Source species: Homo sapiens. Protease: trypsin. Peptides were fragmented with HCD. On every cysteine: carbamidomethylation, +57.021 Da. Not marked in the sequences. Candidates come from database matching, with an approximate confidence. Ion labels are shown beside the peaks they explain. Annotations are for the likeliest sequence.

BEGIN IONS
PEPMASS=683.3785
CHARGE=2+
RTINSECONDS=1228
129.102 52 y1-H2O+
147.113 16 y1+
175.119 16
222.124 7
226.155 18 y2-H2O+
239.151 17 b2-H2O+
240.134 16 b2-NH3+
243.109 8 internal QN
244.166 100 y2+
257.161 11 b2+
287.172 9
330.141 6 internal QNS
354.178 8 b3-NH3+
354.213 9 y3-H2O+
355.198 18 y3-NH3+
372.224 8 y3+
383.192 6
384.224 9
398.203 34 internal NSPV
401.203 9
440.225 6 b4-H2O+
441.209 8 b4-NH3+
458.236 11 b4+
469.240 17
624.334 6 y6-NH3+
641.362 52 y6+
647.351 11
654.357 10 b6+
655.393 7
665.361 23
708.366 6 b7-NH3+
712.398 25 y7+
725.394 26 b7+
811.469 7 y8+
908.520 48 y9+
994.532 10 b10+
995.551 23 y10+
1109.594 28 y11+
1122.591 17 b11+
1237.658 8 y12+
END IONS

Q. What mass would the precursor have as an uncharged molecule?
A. Taking the proton mass 1.00728 off the m/z and then multiplying by 2 gives 1364.742 Da.

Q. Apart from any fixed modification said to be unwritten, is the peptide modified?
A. No, nothing to report.

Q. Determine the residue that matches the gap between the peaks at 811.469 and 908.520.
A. For a gap of 97.051, the match is proline (P), with residue mass 97.053.

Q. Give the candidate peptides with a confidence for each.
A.
1. KQNSPVAPTAQPK | almost certain, 99%